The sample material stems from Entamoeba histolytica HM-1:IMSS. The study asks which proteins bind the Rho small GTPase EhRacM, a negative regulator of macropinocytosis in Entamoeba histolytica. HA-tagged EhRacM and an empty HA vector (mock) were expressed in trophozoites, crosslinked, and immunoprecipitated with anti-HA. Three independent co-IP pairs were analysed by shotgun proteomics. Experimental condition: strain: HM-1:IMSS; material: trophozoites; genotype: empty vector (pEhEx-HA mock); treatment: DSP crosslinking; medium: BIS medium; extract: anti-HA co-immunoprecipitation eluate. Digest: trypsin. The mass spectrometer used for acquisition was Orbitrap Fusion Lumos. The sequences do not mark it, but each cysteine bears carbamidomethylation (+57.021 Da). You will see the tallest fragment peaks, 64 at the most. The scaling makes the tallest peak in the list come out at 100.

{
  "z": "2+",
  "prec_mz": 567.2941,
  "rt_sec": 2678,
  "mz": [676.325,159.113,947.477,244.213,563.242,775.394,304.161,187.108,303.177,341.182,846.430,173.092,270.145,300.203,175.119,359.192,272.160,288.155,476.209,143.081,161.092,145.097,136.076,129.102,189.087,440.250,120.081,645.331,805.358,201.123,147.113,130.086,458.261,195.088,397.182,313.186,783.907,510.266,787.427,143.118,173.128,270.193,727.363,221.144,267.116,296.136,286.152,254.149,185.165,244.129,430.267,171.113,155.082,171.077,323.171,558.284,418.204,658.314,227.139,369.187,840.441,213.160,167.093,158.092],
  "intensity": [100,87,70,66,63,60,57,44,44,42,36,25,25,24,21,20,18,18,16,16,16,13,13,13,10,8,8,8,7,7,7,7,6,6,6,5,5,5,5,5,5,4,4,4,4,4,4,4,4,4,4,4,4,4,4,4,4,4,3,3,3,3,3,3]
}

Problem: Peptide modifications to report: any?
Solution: Modifications to report: none.

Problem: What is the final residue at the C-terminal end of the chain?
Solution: R = arginine.

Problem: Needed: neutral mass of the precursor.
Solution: Mass (neutral) 1132.574 Da, computed as (m/z − 1.00728) × 2.

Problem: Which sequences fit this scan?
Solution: SVTAVLSGDER (prob. 99%)

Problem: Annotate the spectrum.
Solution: 143.118 (int. AV-CO) | 145.097 (int. TA-CO) | 155.082 (int. TA-H2O) | 158.092 (y1-NH3) | 159.113 (a2) | 171.113 (int. AV) | 173.092 (int. TA) | 173.128 (int. VT-CO) | 175.119 (y1) | 185.165 (int. VL-CO) | 187.108 (b2) | 201.123 (int. VT) | 213.160 (int. VL) | 254.149 (int. VTA-H2O) | 270.145 (b3-H2O) | 272.160 (int. VTA) | 286.152 (y2-H2O) | 288.155 (b3) | 304.161 (y2) | 341.182 (b4-H2O) | 359.192 (b4) | 430.267 (a5) | 440.250 (b5-H2O) | 458.261 (b5) | 476.209 (y4) | 558.284 (prec-H2O++) | 563.242 (y5) | 658.314 (y6-H2O) | 676.325 (y6) | 775.394 (y7) | 846.430 (y8) | 947.477 (y9)

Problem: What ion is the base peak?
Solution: The signal at m/z 676.325 is annotated y6: the last 6 residues (LSGDER), charge 1+.